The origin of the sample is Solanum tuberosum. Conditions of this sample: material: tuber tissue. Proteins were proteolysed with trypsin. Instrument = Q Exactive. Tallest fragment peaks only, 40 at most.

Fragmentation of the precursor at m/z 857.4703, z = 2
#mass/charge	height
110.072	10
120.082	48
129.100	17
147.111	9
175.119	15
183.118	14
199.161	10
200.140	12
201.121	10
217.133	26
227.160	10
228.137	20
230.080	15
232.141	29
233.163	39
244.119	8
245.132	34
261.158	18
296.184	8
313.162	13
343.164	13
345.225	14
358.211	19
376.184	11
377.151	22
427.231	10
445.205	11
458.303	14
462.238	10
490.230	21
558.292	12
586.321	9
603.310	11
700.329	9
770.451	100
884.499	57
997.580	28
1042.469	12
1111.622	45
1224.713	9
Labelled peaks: 120.08: imm(F), 175.12: y1, 232.14: y2, 233.16: a2, 261.16: b2, 343.16: int DNL, 345.23: y3, 376.18: b3, 458.30: y4, 462.24: a4, 490.23: b4, 603.31: b5, 700.33: b6-NH3, 770.45: y7, 884.50: y8, 997.58: y9, 1111.62: y10, 1224.71: y11
Proposed sequence: IFDNLNLNPSQLLGR - 0.99
Molecular formula: C76H124N22O23
Explained intensity: 61%
Bonds covered: 11 of 14
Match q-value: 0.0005
Neutral mass: 1712.926 Da